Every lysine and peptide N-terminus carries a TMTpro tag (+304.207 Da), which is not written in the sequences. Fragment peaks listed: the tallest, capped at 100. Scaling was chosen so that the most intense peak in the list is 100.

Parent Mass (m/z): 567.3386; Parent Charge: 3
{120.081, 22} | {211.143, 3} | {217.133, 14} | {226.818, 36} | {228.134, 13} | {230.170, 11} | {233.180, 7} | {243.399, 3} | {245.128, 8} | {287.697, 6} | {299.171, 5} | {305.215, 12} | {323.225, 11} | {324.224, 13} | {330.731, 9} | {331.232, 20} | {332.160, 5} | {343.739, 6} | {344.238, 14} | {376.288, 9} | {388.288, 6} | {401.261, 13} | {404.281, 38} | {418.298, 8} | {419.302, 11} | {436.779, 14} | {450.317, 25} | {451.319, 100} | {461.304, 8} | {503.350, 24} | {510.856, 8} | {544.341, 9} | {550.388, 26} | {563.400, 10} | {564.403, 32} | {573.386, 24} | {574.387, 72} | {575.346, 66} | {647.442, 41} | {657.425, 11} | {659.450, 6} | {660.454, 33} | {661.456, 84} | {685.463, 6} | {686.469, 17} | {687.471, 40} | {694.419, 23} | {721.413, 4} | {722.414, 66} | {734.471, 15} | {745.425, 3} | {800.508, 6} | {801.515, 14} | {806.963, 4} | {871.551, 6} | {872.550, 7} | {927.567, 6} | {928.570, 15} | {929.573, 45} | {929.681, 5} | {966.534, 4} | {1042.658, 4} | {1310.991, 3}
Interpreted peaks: 451.319 (y1), 550.388 (y2), 647.442 (y3), 324.224 (y3++), 734.471 (y4), 404.281 (b1), 461.304 (b2), 575.346 (b3), 722.414 (b4), 966.534 (b6), 376.288 (a1), 694.419 (a4), 332.160 (int PFS), 120.081 (immonium F), 305.215 (whole tag)
Call: VGNFPFSPVK, confident
Mods: only the fixed ones | Bond coverage: 8 of 9 | Neutral mass: 1698.994 Da | Residues whose order the peaks leave open: P5-F6

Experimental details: Enzymatic digestion was performed using trypsin. Acquisition instrument: Orbitrap Fusion Lumos.